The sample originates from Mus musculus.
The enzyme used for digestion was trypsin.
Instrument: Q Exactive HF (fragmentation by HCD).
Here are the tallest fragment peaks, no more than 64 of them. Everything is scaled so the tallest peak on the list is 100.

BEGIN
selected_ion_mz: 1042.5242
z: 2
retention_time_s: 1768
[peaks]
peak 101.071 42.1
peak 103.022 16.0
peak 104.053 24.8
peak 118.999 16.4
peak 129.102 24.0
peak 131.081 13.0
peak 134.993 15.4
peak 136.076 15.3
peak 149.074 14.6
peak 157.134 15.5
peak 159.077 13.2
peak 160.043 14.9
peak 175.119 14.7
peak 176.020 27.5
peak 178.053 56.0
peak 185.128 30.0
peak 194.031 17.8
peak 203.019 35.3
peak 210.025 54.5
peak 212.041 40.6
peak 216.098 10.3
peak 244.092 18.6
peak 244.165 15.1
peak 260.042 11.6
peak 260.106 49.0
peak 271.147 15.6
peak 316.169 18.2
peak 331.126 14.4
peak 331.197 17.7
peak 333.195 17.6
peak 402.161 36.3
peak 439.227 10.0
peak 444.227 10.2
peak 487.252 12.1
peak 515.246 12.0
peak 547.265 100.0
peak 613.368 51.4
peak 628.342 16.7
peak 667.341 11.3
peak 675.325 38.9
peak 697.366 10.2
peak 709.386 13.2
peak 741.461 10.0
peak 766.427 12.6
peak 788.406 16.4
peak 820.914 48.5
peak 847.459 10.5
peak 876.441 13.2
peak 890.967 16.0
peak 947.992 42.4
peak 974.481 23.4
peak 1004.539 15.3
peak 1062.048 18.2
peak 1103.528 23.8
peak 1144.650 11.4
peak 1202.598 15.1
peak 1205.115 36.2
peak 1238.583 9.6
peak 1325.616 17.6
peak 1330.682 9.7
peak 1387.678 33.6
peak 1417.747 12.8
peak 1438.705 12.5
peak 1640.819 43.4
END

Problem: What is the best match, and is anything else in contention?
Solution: ALMQPGVGQVEWIQPGMSR
Assignment confidence: 99%

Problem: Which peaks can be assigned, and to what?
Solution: 101.071: immonium Q, 104.053: immonium M, 157.134: a2, 175.119: y1, 185.128: b2, 316.169: b3, 439.227: int PGVGQ, 444.227: b4, 547.265: y5, 675.325: y6, 697.366: b7, 788.406: y7, 820.914: y15^2+, 974.481: y8, 1103.528: y9, 1202.598: y10, 1387.678: y12, 1640.819: y15

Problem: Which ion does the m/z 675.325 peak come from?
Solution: The ion y6 accounts for m/z 675.325: the last 6 residues (QPGMSR), charge 1+.

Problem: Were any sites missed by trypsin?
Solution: No site was missed.

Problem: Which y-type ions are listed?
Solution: y1, y5, y6, y7, y8, y9, y10, y12 and y15.

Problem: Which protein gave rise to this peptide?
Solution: Glutamine rich 2 (Qrich2, A0A140LIY9), residues 1111 to 1129.